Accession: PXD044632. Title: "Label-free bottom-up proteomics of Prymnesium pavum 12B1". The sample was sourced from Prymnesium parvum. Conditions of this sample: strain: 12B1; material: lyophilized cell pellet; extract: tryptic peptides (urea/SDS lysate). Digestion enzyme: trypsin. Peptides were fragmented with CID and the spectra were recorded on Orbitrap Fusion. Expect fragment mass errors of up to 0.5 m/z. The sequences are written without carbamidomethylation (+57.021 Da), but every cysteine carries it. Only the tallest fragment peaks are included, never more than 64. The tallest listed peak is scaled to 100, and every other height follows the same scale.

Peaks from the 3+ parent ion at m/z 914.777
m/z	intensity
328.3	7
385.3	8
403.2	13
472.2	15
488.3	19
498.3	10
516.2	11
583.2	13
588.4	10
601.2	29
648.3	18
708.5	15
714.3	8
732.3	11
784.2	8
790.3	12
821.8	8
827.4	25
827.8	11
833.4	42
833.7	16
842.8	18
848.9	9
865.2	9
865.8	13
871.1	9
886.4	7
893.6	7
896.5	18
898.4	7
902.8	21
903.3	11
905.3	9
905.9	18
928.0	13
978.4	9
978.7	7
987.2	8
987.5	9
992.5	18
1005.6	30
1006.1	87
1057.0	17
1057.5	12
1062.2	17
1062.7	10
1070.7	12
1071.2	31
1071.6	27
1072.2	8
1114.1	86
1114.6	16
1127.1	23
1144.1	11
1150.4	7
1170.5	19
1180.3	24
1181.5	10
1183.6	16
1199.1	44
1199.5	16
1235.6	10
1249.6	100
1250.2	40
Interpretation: MLTGINEEFQATEKGDLNYAEIQK [near certain]
Chemical formula: C119H188N30O42S
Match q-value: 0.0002
Source protein: ADF-H domain-containing protein (AB1Y20_012498, A0AB34ILJ6)
Location: 123-146
Species: Prymnesium parvum
Order not shown by the fragments: M1-L2, F9-Q10, A11-K14, G15-D16, L17-Y19, A20-K24
Fragment ions: 1249.6 -> y22++, 1199.1 -> y21++, 833.4 -> y22+++, 1170.5 -> y20++, 992.5 -> y17++, 1057.0 -> y18++, 403.2 -> b4, 928.0 -> y16++, 790.3 -> y14++, 516.2 -> b5, 588.4 -> y5, 498.3 -> b5-H2O, 987.5 -> b18-H2O++, 978.4 -> y8, 1150.4 -> y10, 328.3 -> b3-H2O